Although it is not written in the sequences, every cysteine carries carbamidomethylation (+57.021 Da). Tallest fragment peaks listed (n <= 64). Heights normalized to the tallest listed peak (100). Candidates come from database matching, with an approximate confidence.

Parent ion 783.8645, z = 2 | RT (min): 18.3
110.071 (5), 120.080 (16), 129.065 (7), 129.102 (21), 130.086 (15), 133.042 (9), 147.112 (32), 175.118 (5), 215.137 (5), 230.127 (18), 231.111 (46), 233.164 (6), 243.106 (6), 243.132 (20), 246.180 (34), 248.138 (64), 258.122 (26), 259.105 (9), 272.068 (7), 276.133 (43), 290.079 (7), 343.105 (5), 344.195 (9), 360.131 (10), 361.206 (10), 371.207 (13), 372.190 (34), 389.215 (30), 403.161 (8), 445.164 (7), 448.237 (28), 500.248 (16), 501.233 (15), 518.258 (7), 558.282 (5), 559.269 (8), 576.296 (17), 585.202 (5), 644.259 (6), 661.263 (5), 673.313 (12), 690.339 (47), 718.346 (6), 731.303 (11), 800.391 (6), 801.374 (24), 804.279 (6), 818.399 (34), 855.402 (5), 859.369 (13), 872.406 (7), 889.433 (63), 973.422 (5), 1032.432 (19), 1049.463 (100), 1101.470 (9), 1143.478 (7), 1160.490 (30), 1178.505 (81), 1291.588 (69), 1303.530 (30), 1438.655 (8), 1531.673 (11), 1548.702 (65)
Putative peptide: QFLECAQNQSDVK 99%
Mods: only the fixed ones
Calculated monoisotopic mass: 1565.7144 Da
Mass error: +0.0 ppm
Explained intensity: 83%
Backbone bonds with an ion: 12 of 12
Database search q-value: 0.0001
Measured neutral mass: 1565.714 Da
Assignments:
110.071 5 none
120.080 16 immonium F
129.065 7 none
129.102 21 y1-H2O
130.086 15 y1-NH3
133.042 9 immonium C(cam)
147.112 32 y1
175.118 5 none
215.137 5 LE-CO internal
230.127 18 none
231.111 46 none
233.164 6 none
243.106 6 QN internal
243.132 20 LE internal
246.180 34 y2
248.138 64 a2
258.122 26 b2-H2O
259.105 9 b2-NH3
272.068 7 EC-H2O internal
276.133 43 b2
290.079 7 EC internal
343.105 5 none
344.195 9 none
360.131 10 CAQ internal
361.206 10 y3
371.207 13 b3-H2O
372.190 34 b3-NH3
389.215 30 b3
403.161 8 LEC internal
445.164 7 NQSD internal
448.237 28 y4
500.248 16 b4-H2O
501.233 15 b4-NH3
518.258 7 b4
558.282 5 y5-H2O
559.269 8 y5-NH3
576.296 17 y5
585.202 5 none
644.259 6 none
661.263 5 b5-NH3
673.313 12 y6-NH3
690.339 47 y6
718.346 6 none
731.303 11 none
800.391 6 y7-H2O
801.374 24 y7-NH3
804.279 6 none
818.399 34 y7
855.402 5 none
859.369 13 b7-H2O
872.406 7 y8-NH3
889.433 63 y8
973.422 5 b8-H2O
1032.432 19 y9-NH3
1049.463 100 y9
1101.470 9 b9-H2O
1143.478 7 none
1160.490 30 y10-H2O
1178.505 81 y10
1291.588 69 y11
1303.530 30 b11-H2O
1438.655 8 y12
1531.673 11 none
1548.702 65 none

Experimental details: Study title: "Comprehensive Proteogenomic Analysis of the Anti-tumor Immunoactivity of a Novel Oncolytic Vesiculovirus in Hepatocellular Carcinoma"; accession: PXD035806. Sample from Mus musculus. Proteomic profiling of mouse tumor and tissue samples after treatment with the oncolytic Jurona virus in hepatocellular carcinoma models. Treated tumors are compared with PBS-injected controls, and some groups also received anti-PD-1. The sample: extract: FFPE tissue, SDS lysis, FASP trypsin digestion. Digested with trypsin. The experiment used Orbitrap Exploris 480 as its mass spectrometer.